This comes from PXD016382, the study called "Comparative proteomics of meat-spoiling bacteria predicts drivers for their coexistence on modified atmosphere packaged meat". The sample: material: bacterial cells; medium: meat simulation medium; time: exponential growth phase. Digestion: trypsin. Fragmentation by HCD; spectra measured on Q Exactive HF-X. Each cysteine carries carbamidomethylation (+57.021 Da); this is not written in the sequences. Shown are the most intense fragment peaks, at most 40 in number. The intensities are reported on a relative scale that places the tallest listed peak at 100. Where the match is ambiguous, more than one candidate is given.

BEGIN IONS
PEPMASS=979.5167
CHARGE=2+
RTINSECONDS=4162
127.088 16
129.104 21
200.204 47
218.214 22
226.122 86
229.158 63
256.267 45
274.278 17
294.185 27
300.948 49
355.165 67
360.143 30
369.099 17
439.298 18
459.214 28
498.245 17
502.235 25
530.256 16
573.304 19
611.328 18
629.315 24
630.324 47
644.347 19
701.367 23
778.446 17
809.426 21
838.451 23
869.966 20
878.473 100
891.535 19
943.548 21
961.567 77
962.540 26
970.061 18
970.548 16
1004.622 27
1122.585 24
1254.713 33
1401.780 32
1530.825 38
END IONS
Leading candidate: AMPQEFSYIIEELLFK
Probability: 0.99
Mods: none
Elemental formula: C93H140N18O26S
Calculated mass: 1956.9907 Da
Intensity explained: 33%
Residues whose order the peaks leave open: A1-M2, P3-Q4, S7-Y8, E11-L14, F15-K16
Peak annotations:
| m/z | ion |
|---|---|
| 129.104 | y1-H2O |
| 294.185 | y2 |
| 355.165 | int(PQE) |
| 502.235 | int(PQEF) |
| 778.446 | y6 |
| 869.966 | y14-NH3 2+ |
| 878.473 | y14 2+ |
| 891.535 | y7 |
| 1004.622 | y8 |
| 1254.713 | y10 |
| 1401.780 | y11 |
| 1530.825 | y12 |